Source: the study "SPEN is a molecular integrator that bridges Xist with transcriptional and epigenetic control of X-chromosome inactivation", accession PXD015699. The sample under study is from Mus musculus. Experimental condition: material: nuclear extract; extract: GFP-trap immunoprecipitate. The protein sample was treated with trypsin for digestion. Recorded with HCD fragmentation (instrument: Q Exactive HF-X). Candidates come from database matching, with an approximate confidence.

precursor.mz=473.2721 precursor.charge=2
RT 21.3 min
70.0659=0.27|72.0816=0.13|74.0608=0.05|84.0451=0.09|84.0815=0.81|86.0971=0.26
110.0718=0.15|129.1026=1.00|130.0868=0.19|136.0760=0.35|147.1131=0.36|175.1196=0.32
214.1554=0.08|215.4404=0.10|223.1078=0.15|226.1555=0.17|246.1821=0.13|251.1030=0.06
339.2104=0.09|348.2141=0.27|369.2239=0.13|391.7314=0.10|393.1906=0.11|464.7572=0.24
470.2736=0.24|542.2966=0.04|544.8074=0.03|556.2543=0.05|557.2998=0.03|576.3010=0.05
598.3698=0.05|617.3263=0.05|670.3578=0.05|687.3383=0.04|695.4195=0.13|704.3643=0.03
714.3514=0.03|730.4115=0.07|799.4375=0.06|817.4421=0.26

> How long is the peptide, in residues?
Residues: 8.

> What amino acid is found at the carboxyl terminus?
Lysine, K.

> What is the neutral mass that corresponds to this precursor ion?
From (m/z − 1.00728) × 2 we get 944.530 Da.

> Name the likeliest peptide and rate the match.
* KSINNLEK | 0.98

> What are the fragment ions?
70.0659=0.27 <?>|72.0816=0.13 <?>|74.0608=0.05 <?>|84.0451=0.09 <imm E-H2O>|84.0815=0.81 <imm K-NH3>|86.0971=0.26 <imm L/I>
110.0718=0.15 <?>|129.1026=1.00 <y1-H2O>|130.0868=0.19 <y1-NH3>|136.0760=0.35 <?>|147.1131=0.36 <y1>|175.1196=0.32 <?>
214.1554=0.08 <?>|215.4404=0.10 <?>|223.1078=0.15 <?>|226.1555=0.17 <?>|246.1821=0.13 <?>|251.1030=0.06 <?>
339.2104=0.09 <?>|348.2141=0.27 <?>|369.2239=0.13 <?>|391.7314=0.10 <?>|393.1906=0.11 <?>|464.7572=0.24 <prec-NH3++>
470.2736=0.24 <?>|542.2966=0.04 <?>|544.8074=0.03 <?>|556.2543=0.05 <?>|557.2998=0.03 <b5>|576.3010=0.05 <?>
598.3698=0.05 <?>|617.3263=0.05 <y5>|670.3578=0.05 <?>|687.3383=0.04 <?>|695.4195=0.13 <?>|704.3643=0.03 <?>
714.3514=0.03 <?>|730.4115=0.07 <y6>|799.4375=0.06 <b7>|817.4421=0.26 <y7>

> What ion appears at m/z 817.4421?
m/z 817.4421 is y7: the last 7 residues (SINNLEK), charge 1+.